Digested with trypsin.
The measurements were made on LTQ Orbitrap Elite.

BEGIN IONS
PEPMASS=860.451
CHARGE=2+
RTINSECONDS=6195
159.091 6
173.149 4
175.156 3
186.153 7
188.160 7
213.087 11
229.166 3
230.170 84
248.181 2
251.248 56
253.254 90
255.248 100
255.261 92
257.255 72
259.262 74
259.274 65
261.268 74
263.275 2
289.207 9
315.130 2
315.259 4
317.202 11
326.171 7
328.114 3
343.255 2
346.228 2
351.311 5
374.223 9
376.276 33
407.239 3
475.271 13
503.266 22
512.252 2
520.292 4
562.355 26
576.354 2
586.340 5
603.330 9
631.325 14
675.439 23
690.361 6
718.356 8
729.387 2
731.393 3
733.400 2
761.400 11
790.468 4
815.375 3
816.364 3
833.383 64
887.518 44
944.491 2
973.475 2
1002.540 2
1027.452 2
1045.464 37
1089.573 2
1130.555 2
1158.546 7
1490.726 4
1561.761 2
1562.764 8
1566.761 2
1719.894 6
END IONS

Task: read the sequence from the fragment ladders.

The precursor at m/z 860.451, charge 2+, has a neutral mass of 1718.887 Da.

y ions: C-terminus first, starting mass water plus a proton (19.018):
y1 376.276: +357.258 = K(+229.16)
y2 562.355: +186.079 = W
y3 675.439: +113.084 = L/I
y4 790.468: +115.029 = D
y5 887.518: +97.050 = P
y6 1002.540: +115.022 = D
y7 1089.573: +87.033 = S
Going from the last y ion to the whole peptide (MH+): 630.32 = a stretch that the mass alone does not identify

b ladder from the N-terminus, baseline proton = 1.007:
b1 317.202: +316.195 = S with the terminal +229.16
b2 374.223: +57.021 = G
b3 503.266: +129.043 = E
b4 631.325: +128.059 = Q
b5 718.356: +87.031 = S
b6 833.383: +115.027 = D
b8 1045.464: +212.081 = perhaps D + P (order unknown)
b9 1158.546: +113.082 = L/I
What remains between the final b ion and the whole peptide (MH+, less water)? 543.34 = perhaps K(+229.16) + W (order unknown)

The spectrum is assigned to [+229.1629]-SGEQSDPDLWK[+229.1629], calculated mass 1718.888 Da. Telling L from I takes more than these masses.

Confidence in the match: 0.99
Fragment annotation: 376.276 -> y1; 562.355 -> y2; 675.439 -> y3; 790.468 -> y4; 887.518 -> y5; 1002.540 -> y6; 1089.573 -> y7; 317.202 -> b1; 374.223 -> b2; 503.266 -> b3; 631.325 -> b4; 718.356 -> b5; 833.383 -> b6; 1045.464 -> b8; 1158.546 -> b9; 815.375 -> b6-H2O; 816.364 -> b6-NH3; 1027.452 -> b8-H2O; 289.207 -> a1; 346.228 -> a2; 475.271 -> a3; 603.330 -> a4; 690.361 -> a5; 1130.555 -> a9; 1719.894 -> precursor; 315.130 -> internal-GEQ; 326.171 -> internal-PDL; 328.114 -> internal-DPD; 512.252 -> internal-PDLW; 159.091 -> imm(W); 230.170 -> whole tag